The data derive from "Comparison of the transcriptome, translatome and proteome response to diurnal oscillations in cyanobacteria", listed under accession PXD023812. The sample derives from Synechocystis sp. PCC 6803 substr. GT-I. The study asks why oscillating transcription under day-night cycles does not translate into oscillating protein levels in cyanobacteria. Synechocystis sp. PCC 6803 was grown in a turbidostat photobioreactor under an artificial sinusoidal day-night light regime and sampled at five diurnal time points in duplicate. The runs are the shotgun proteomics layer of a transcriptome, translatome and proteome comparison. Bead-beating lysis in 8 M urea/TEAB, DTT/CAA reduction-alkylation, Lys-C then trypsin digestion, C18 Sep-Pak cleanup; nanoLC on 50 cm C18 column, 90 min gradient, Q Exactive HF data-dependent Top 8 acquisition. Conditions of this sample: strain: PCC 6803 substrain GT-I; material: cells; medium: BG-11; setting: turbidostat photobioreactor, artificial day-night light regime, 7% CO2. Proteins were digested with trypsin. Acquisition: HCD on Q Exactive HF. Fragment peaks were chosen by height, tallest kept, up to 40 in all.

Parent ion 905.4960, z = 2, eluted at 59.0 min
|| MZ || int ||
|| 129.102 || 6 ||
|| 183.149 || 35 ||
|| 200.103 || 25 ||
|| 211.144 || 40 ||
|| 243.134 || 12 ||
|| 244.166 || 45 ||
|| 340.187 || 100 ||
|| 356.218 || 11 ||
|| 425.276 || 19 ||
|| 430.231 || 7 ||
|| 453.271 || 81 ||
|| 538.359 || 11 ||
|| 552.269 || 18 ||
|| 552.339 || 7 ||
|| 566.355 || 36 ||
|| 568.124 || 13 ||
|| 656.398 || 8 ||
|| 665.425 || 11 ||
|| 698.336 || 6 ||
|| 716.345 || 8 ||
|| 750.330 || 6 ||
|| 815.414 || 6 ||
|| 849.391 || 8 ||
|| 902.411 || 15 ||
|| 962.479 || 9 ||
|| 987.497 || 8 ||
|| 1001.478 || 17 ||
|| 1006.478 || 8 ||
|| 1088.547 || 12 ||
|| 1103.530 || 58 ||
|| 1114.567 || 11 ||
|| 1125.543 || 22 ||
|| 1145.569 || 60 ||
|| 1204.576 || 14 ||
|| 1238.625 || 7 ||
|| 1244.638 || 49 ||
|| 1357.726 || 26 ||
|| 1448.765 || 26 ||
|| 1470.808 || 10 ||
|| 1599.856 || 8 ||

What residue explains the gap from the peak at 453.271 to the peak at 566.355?
The difference is 113.084, which corresponds to leucine or isoleucine (L/I), residue mass 113.084.

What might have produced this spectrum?
  PLEIIVGTTDDLLADPK (prob. 99%)

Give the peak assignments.
340.187 (b3), 453.271 (b4), 1145.569 (y11), 1244.638 (y12), 244.166 (y2), 211.144 (b2), 566.355 (b5), 183.149 (a2), 1357.726 (y13), 425.276 (a4), 1088.547 (y10), 243.134 (internal-LE), 538.359 (a5), 665.425 (b6), 356.218 (internal-LEI), 1470.808 (y14), 987.497 (y9), 1599.856 (y15), 656.398 (y6), 430.231 (y4), 129.102 (y1-H2O)

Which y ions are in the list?
y2, y4, y6, y9, y10, y11, y12, y13, y14 and y15.

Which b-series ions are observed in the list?
b2, b3, b4, b5 and b6.